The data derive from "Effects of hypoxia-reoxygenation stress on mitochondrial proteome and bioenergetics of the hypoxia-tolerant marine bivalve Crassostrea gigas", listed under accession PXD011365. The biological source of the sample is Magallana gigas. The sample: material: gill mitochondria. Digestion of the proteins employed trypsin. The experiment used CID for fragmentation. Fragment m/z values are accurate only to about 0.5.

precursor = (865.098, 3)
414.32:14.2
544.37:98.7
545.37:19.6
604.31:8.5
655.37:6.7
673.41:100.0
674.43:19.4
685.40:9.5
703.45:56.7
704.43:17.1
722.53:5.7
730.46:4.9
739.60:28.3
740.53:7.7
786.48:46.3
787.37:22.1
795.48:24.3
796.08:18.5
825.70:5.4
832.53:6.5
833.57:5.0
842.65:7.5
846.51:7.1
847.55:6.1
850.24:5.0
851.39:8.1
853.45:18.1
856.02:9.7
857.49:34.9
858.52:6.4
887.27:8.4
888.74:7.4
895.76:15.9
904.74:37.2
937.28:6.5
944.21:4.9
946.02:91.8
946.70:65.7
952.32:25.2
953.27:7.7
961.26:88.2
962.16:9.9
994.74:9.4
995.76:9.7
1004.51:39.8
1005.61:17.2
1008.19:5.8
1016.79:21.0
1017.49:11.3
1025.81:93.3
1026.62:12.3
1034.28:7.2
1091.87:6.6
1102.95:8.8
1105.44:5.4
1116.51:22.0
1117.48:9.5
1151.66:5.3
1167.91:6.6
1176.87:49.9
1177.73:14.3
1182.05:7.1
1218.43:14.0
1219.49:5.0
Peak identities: [(544.37, "y(5)"), (673.41, "y(6) +E"), (786.48, "y(7) +I"), (1004.51, "y(9) +FA"), (1151.66, "y(10) +F"), (739.60, "y(13) 2+ +PDN"), (825.70, "y(15) 2+ +GD"), (946.02, "y(18) 2+ +PGS"), (995.76, "y(19) 2+ +V"), (1102.95, "y(21) 2+ +SK"), (1176.87, "y(22) 2+ +F"), (604.31, "b(5)"), (703.45, "b(6) +V"), (1116.51, "b(11)"), (795.48, "b(15) 2+"), (904.74, "b(17) 2+ +FA"), (961.26, "b(18) 2+ +I"), (1025.81, "b(19) 2+ +E"), (655.37, "y(6)-H2O"), (685.40, "b(6)-H2O"), (857.49, "y(8) or b(8)"), (545.37, "y(5) M+1"), (674.43, "y(6) M+1"), (704.43, "b(6) M+1"), (787.37, "y(7) M+1"), (1005.61, "y(9) M+1"), (1117.48, "b(11) M+1")]
Peptide matches:
#1 LQFSKVPGSGDPDNFFAIEPTNGR | confident, 99%
Formula: C116H173N31O37 | Matched intensity: 70% | Backbone bonds with an ion: 11 of 23 | Neutral mass: 2592.272 Da